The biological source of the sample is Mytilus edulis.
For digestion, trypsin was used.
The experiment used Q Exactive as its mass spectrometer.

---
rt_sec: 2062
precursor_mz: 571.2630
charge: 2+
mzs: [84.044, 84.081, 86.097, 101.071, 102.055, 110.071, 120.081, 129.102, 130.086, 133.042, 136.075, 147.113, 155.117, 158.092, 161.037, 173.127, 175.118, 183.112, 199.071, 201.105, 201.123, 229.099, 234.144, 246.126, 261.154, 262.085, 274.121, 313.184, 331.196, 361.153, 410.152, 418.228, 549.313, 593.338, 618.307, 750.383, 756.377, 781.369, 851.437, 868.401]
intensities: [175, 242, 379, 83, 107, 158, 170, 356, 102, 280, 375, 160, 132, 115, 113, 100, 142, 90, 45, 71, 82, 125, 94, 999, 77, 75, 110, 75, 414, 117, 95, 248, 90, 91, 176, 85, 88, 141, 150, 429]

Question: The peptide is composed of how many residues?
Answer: 10 residues in total.

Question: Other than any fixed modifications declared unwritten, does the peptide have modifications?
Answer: Yes. What should be reported: carbamidomethylation on C1.

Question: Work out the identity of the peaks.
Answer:
84.044	imm(E-H2O)
84.081	imm(K-NH3)
86.097	imm(L/I)
102.055	imm(E)
129.102	y(1)-H2O
130.086	y(1)-NH3
133.042	a(1)
136.075	imm(Y)
147.113	y(1)
173.127	LS-CO internal
183.112	LS-H2O internal
201.123	LS internal
234.144	y(2)
246.126	a(2)
274.121	b(2)
313.184	y(3)-H2O
331.196	y(3)
361.153	b(3)
418.228	y(4)
618.307	y(6)
781.369	y(7)
868.401	y(8)

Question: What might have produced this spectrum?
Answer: C[+57.0215]LSYAESPSK
Confidence: 99%
Lower-ranked matches: -